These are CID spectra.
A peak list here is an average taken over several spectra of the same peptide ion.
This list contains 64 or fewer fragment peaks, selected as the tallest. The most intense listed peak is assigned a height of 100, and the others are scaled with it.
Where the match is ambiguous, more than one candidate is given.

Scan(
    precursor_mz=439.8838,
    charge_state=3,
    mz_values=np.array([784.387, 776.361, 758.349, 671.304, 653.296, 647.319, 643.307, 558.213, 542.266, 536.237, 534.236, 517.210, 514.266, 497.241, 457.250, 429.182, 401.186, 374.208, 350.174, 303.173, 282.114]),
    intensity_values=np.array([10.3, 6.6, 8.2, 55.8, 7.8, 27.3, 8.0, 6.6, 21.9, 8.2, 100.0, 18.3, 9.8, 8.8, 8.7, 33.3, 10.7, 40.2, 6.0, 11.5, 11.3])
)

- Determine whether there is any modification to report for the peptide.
  Yes, the peptide bears carbamidomethylation on C8.

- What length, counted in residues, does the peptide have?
  11 residues.

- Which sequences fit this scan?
  * GSHFIELC[Carbamidomethyl]AQR (0.99)

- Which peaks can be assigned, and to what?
  534.236 -> y4 | 671.304 -> b6 | 374.208 -> y3 | 429.182 -> b4 | 647.319 -> y5 | 542.266 -> b5 | 517.210 -> y4-NH3 | 303.173 -> y2 | 282.114 -> b3 | 401.186 -> a4 | 784.387 -> b7 | 514.266 -> a5 | 758.349 -> y6-H2O | 643.307 -> a6 | 653.296 -> b6-H2O | 776.361 -> y6

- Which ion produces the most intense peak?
  m/z 534.236, ion y4, the last 4 residues (CAQR), charge 1+.